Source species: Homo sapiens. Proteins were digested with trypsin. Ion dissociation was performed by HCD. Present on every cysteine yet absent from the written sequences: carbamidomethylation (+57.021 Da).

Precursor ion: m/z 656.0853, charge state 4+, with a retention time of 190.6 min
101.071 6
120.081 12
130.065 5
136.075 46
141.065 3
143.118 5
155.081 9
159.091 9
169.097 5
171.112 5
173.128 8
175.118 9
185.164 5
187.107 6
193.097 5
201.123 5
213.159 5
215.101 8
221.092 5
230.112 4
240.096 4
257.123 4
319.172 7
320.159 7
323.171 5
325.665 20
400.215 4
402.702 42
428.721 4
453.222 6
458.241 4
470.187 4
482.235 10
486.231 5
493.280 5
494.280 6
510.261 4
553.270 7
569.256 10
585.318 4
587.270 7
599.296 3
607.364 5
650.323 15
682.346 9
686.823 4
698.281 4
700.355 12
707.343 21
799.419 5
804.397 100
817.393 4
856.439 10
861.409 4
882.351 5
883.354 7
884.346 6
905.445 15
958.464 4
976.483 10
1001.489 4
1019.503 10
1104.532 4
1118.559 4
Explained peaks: 101.071 Imm-Q | 136.075 Imm-Y | 143.118 internal-IG-CO | 155.081 internal-PG | 169.097 internal-PA | 171.112 internal-IG | 173.128 internal-SL-CO | 175.118 y1 | 185.164 internal-IV-CO | 187.107 a2 | 193.097 internal-GY-CO | 201.123 internal-SL | 213.159 internal-IV | 215.101 b2 | 221.092 internal-GY | 230.112 internal-TQ | 257.123 internal-QQ | 319.172 y3 | 320.159 internal-VGY | 323.171 internal-PGPA | 325.665 y6^2+ | 400.215 internal-IGTQ | 402.702 y8^2+ | 453.222 y9^2+ | 482.235 y4 | 486.231 internal-PGPAY | 553.270 y5 | 569.256 b6-H2O | 587.270 b6 | 650.323 y6 | 682.346 b7-H2O | 700.355 b7 | 707.343 y7 | 799.419 b8 | 804.397 y8 | 856.439 b9 | 905.445 y9 | 958.464 y10-H2O | 976.483 y10 | 1001.489 b10-H2O | 1019.503 b10 | 1104.532 y11 | 1118.559 b11
Hits:
1) VDGN(+0.98)SLIVGYVIGTQQATPGPAYSGR - 99%
Modified residues: deamidation on N4; Chemical formula: C115H181N31O39; Error: -0.5 ppm; Intensity explained: 82%; Source protein: Cell adhesion molecule CEACAM6 (CEACAM6, P40199); Residues: 73-98; Taxon: Homo sapiens; Residues the ladder does not order: V1-D2, G3-L6, I12-Q15, S24-G25